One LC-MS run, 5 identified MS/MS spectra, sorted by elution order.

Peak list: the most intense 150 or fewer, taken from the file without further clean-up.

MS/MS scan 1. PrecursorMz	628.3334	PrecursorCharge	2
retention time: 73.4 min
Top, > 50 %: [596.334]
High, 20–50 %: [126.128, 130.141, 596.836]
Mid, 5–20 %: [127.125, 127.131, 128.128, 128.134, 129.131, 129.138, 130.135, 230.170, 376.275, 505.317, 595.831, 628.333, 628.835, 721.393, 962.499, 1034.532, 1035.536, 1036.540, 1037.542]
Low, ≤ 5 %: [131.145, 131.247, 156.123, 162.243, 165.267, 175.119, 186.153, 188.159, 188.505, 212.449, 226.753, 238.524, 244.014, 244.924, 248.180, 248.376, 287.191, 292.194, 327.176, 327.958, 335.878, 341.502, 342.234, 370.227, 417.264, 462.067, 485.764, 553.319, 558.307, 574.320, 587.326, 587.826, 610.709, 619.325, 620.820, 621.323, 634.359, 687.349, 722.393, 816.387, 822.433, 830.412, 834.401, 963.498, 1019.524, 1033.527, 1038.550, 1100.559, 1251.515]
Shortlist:
1. (+229.16)-GM(+15.99)TSEEK(+229.16), 90%
Elemental formula: C46[13C]8H92N10[15N]2O19S; Order taken from the database: none
Peak identities: {"376.275": "y1", "505.317": "y2", "634.359": "y3", "721.393": "y4", "822.433": "y5", "287.191": "b1", "370.227": "b2-CH4SO", "558.307": "b4-CH4SO", "687.349": "b5-CH4SO", "816.387": "b6-CH4SO", "596.334": "p-CH4SO++", "619.325": "p-H2O++", "628.333": "p++", "230.170": "cleaved tag", "126.128": "reporter", "127.125": "reporter", "127.131": "reporter", "128.128": "reporter", "128.134": "reporter", "129.131": "reporter", "129.138": "reporter", "130.135": "reporter", "130.141": "reporter", "131.145": "reporter", "596.836": "p-CH4SO++ isotope", "628.835": "p++ isotope", "722.393": "y4 isotope"}

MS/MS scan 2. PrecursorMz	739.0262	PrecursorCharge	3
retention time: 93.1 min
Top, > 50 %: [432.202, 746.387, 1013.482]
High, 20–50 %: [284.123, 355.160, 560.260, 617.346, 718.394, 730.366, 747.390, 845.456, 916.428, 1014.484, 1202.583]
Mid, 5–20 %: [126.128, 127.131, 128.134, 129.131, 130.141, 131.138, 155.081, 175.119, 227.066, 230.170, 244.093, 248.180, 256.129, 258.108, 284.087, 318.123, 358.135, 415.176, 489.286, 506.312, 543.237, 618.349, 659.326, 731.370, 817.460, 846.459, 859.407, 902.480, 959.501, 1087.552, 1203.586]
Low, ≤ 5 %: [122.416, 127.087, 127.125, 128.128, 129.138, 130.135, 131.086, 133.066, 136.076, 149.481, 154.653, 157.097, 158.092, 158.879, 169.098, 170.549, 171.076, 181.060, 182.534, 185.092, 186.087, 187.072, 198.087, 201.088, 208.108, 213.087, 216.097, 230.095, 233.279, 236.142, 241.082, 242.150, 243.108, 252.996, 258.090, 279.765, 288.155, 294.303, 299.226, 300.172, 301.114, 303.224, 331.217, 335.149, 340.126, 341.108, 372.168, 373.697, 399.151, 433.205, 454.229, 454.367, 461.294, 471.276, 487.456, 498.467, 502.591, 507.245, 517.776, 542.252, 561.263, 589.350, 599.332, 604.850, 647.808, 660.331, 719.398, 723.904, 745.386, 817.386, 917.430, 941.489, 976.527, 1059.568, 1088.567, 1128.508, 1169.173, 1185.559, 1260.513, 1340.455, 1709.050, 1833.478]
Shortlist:
1. (+229.16)-TGTQEVGGQDPGEAVQPC(+57.02)R, 99%
Elemental formula: C87[13C]4H148N27[15N]O34S; Order taken from the database: G2-T3
Peak identities: {"175.119": "y1", "335.149": "y2", "432.202": "y3", "560.260": "y4", "659.326": "y5", "730.366": "y6", "859.407": "y7", "916.428": "y8", "1013.482": "y9", "507.245": "y9++", "1128.508": "y10", "331.217": "b1", "489.286": "b3", "617.346": "b4", "746.387": "b5", "845.456": "b6", "902.480": "b7", "959.501": "b8", "1087.552": "b9", "1202.583": "b10", "158.092": "y1-NH3", "318.123": "y2-NH3", "415.176": "y3-NH3", "542.252": "y4-H2O", "543.237": "y4-NH3", "471.276": "b3-H2O", "599.332": "b4-H2O", "941.489": "b8-H2O", "1185.559": "b10-NH3", "303.224": "a1", "461.294": "a3", "589.350": "a4", "718.394": "a5", "817.460": "a6", "1059.568": "a9", "127.087": "int. PG-CO", "155.081": "int. PG", "157.097": "int. VG", "185.092": "int. DP-CO", "186.087": "int. GQ", "187.072": "int. GE", "201.088": "int. EA", "213.087": "int. DP", "216.097": "int. QD-CO", "230.095": "int. PC(+57.02)-CO", "243.108": "int. GGQ", "244.093": "int. QD", "258.090": "int. PC(+57.02)", "258.108": "int. QE", "284.123": "int. PGE", "301.114": "int. GQD", "355.160": "int. PGEA", "358.135": "int. GGQD", "399.151": "int. DPGE", "454.229": "int. PGEAV", "230.170": "cleaved tag", "126.128": "reporter", "127.125": "reporter", "127.131": "reporter", "128.128": "reporter", "128.134": "reporter", "129.131": "reporter", "129.138": "reporter", "130.135": "reporter", "130.141": "reporter", "131.138": "reporter", "433.205": "y3 isotope", "561.263": "y4 isotope", "618.349": "b4 isotope", "660.331": "y5 isotope", "719.398": "a5 isotope", "731.370": "y6 isotope", "747.390": "b5 isotope", "846.459": "b6 isotope", "917.430": "y8 isotope", "1014.484": "y9 isotope", "1203.586": "b10 isotope"}

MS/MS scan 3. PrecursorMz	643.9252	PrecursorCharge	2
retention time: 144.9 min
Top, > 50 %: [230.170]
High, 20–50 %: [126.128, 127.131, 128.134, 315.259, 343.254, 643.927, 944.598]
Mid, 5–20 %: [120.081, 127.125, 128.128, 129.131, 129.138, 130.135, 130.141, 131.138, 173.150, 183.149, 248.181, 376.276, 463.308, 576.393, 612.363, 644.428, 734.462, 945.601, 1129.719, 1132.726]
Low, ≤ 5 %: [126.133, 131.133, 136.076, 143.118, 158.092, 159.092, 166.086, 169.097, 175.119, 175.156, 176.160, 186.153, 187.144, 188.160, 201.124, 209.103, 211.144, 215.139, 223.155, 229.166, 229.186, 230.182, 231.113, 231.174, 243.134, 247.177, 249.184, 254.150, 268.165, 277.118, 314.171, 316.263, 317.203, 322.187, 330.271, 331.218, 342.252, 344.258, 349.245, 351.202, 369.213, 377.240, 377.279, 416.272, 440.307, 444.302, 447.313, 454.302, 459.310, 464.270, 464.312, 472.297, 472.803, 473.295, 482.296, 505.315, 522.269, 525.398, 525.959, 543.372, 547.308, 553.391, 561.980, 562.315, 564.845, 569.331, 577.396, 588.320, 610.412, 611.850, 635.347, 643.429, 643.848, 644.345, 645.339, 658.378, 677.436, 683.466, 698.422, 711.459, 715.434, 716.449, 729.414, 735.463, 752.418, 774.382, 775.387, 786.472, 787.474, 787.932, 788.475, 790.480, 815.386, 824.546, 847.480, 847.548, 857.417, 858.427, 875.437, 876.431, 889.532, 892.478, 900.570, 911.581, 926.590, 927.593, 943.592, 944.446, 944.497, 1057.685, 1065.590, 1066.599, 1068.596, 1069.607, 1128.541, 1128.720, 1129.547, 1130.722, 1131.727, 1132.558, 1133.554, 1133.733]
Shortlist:
1. (+229.16)-LPLGTLSK(+229.16), 99%
Elemental formula: C54[13C]8H109N11[15N]2O15; Order taken from the database: none
Peak identities: {"376.276": "y1", "463.308": "y2", "576.393": "y3", "677.436": "y4", "734.462": "y5", "847.548": "y6", "944.598": "y7", "343.254": "b1", "440.307": "b2", "553.391": "b3", "610.412": "b4", "711.459": "b5", "824.546": "b6", "911.581": "b7", "716.449": "y5-H2O", "926.590": "y7-H2O", "315.259": "a1", "525.398": "a3", "683.466": "a5", "643.927": "p++", "183.149": "int. PL-CO", "187.144": "int. TL-CO", "201.124": "int. LS", "211.144": "int. PL", "215.139": "int. TL", "268.165": "int. PLG", "369.213": "int. PLGT", "482.296": "int. PLGTL", "569.331": "int. PLGTLS", "230.170": "cleaved tag", "126.128": "reporter", "126.133": "reporter", "127.125": "reporter", "127.131": "reporter", "128.128": "reporter", "128.134": "reporter", "129.131": "reporter", "129.138": "reporter", "130.135": "reporter", "130.141": "reporter", "131.133": "reporter", "131.138": "reporter", "231.174": "cleaved tag isotope", "316.263": "a1 isotope", "344.258": "b1 isotope", "377.279": "y1 isotope", "464.312": "y2 isotope", "577.396": "y3 isotope", "644.428": "p++ isotope", "735.463": "y5 isotope", "927.593": "y7-H2O isotope", "945.601": "y7 isotope"}

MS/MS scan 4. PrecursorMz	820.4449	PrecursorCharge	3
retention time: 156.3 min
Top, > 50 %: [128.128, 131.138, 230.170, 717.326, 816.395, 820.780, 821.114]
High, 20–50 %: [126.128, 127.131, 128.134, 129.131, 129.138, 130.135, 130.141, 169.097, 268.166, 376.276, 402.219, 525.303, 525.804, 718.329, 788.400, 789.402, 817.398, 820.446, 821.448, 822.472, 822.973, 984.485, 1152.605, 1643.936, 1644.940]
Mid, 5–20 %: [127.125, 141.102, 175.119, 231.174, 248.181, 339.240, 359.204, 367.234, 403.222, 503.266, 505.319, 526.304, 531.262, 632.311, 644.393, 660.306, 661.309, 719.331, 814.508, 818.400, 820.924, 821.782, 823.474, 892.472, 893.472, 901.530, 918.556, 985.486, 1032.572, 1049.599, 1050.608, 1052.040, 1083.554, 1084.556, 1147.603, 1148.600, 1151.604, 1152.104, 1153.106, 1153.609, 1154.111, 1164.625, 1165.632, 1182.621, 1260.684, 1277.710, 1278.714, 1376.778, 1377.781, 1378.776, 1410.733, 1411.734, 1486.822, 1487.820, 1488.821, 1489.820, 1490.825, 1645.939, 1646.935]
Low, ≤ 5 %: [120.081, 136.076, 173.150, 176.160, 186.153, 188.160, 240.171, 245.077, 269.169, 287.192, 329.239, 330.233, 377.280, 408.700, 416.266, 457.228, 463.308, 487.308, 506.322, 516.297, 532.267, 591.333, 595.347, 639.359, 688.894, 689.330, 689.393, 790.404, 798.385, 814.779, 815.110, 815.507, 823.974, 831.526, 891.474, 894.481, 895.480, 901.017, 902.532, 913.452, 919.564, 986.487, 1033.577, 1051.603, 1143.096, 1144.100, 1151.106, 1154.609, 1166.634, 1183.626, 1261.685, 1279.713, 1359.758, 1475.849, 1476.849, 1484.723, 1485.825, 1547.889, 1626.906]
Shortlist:
1. (+229.16)-GDEEGVPAVVIDMSGLREK(+229.16), 99%
Elemental formula: C100[13C]8H181N25[15N]2O35S; Order taken from the database: G15-R17
Peak identities: {"376.276": "y1", "505.319": "y2", "831.526": "y5", "416.266": "y5++", "918.556": "y6", "1049.599": "y7", "525.303": "y7++", "1164.625": "y8", "1277.710": "y9", "639.359": "y9++", "1376.778": "y10", "688.894": "y10++", "1475.849": "y11", "1643.936": "y13", "822.472": "y13++", "287.192": "b1", "402.219": "b2", "531.262": "b3", "660.306": "b4", "717.326": "b5", "816.395": "b6", "913.452": "b7", "984.485": "b8", "1083.554": "b9", "1182.621": "b10", "1410.733": "b12", "487.308": "y2-H2O", "644.393": "y3-NH3", "901.530": "y6-NH3", "1032.572": "y7-NH3", "516.297": "y7-H2O++", "1147.603": "y8-NH3", "1260.684": "y9-NH3", "1359.758": "y10-NH3", "1626.906": "y13-NH3", "798.385": "b6-H2O", "503.266": "a3", "632.311": "a4", "689.330": "a5", "788.400": "a6", "820.446": "p+++", "141.102": "int. PA-CO", "169.097": "int. PA", "245.077": "int. DE", "268.166": "int. VPA", "367.234": "int. VPAV", "595.347": "int. PAVVID", "230.170": "cleaved tag", "126.128": "reporter", "127.125": "reporter", "127.131": "reporter", "128.128": "reporter", "128.134": "reporter", "129.131": "reporter", "129.138": "reporter", "130.135": "reporter", "130.141": "reporter", "131.138": "reporter", "231.174": "cleaved tag isotope", "269.169": "int. VPA isotope", "377.280": "y1 isotope", "403.222": "b2 isotope", "506.322": "y2 isotope", "525.804": "y7++ isotope", "526.304": "y7++ 2nd isotope", "532.267": "b3 isotope", "661.309": "b4 isotope", "689.393": "y10++ isotope", "718.329": "b5 isotope", "719.331": "b5 2nd isotope", "789.402": "a6 isotope", "790.404": "a6 2nd isotope", "817.398": "b6 isotope", "818.400": "b6 2nd isotope", "820.780": "p+++ isotope", "821.114": "p+++ 2nd isotope", "821.448": "p+++ 3rd isotope", "822.973": "y13++ isotope", "823.474": "y13++ 2nd isotope", "823.974": "y13++ 3rd isotope", "902.532": "y6-NH3 isotope", "919.564": "y6 isotope", "985.486": "b8 isotope", "986.487": "b8 2nd isotope", "1033.577": "y7-NH3 isotope", "1050.608": "y7 isotope", "1051.603": "y7 2nd isotope", "1084.556": "b9 isotope", "1148.600": "y8-NH3 isotope", "1165.632": "y8 isotope", "1166.634": "y8 2nd isotope", "1183.626": "b10 isotope", "1261.685": "y9-NH3 isotope", "1278.714": "y9 isotope", "1279.713": "y9 2nd isotope", "1377.781": "y10 isotope", "1378.776": "y10 2nd isotope", "1411.734": "b12 isotope", "1476.849": "y11 isotope", "1644.940": "y13 isotope", "1645.939": "y13 2nd isotope", "1646.935": "y13 3rd isotope"}

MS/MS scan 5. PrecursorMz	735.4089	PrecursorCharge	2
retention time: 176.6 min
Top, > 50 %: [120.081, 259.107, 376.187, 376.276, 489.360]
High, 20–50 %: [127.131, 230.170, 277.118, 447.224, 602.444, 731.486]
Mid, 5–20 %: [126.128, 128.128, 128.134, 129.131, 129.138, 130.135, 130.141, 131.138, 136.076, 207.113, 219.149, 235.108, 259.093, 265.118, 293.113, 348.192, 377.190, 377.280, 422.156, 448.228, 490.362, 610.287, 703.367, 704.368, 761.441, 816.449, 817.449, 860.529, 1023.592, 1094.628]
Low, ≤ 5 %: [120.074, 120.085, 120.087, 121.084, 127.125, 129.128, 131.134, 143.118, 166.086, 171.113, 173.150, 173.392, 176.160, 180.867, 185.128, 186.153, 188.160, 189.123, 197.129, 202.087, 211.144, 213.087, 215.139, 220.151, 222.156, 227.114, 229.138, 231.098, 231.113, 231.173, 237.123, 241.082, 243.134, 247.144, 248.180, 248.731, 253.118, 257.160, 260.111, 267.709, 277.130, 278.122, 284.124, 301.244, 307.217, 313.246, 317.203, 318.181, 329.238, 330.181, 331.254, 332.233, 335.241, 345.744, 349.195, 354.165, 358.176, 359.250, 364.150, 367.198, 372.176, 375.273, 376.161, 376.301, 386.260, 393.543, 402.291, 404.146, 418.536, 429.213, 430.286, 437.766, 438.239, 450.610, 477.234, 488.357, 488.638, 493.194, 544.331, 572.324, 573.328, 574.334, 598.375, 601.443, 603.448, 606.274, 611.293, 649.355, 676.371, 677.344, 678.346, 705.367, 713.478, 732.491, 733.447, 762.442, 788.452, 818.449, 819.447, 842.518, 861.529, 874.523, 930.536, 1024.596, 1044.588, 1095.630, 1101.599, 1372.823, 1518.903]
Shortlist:
1. (+42.01)-SFVAYEELIK(+229.16), 99%
Elemental formula: C67[13C]4H109N12[15N]O20; Order taken from the database: S1-F2
Peak identities: {"376.276": "y1", "489.360": "y2", "602.444": "y3", "731.486": "y4", "860.529": "y5", "1023.592": "y6", "1094.628": "y7", "277.118": "b2", "376.187": "b3", "447.224": "b4", "610.287": "b5", "359.250": "y1-NH3", "713.478": "y4-H2O", "842.518": "y5-H2O", "259.107": "b2-H2O", "358.176": "b3-H2O", "429.213": "b4-H2O", "348.192": "a3", "143.118": "int. VA-CO", "171.113": "int. VA", "207.113": "int. AY-CO", "215.139": "int. EL-CO", "219.149": "int. FV-CO", "231.098": "int. EE-CO", "235.108": "int. AY", "241.082": "int. EE-H2O", "243.134": "int. EL", "247.144": "int. FV", "259.093": "int. EE", "265.118": "int. YE-CO", "293.113": "int. YE", "318.181": "int. FVA", "354.165": "int. EEL-H2O", "364.150": "int. AYE", "372.176": "int. EEL", "404.146": "int. YEE-H2O", "422.156": "int. YEE", "493.194": "int. AYEE", "120.081": "imm(F)", "136.076": "imm(Y)", "230.170": "cleaved tag", "126.128": "reporter", "127.125": "reporter", "127.131": "reporter", "128.128": "reporter", "128.134": "reporter", "129.128": "reporter", "129.131": "reporter", "129.138": "reporter", "130.135": "reporter", "130.141": "reporter", "131.134": "reporter", "131.138": "reporter", "121.084": "imm(F) isotope", "220.151": "int. FV-CO isotope", "231.173": "cleaved tag isotope", "260.111": "b2-H2O isotope", "278.122": "b2 isotope", "349.195": "a3 isotope", "377.190": "b3 isotope", "377.280": "y1 isotope", "448.228": "b4 isotope", "490.362": "y2 isotope", "603.448": "y3 isotope", "611.293": "b5 isotope", "732.491": "y4 isotope", "861.529": "y5 isotope", "1024.596": "y6 isotope", "1095.630": "y7 isotope"}

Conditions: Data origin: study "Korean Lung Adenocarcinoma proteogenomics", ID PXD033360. The sample material stems from Homo sapiens. Digestion of the proteins employed trypsin. Acquisition: HCD on Q Exactive.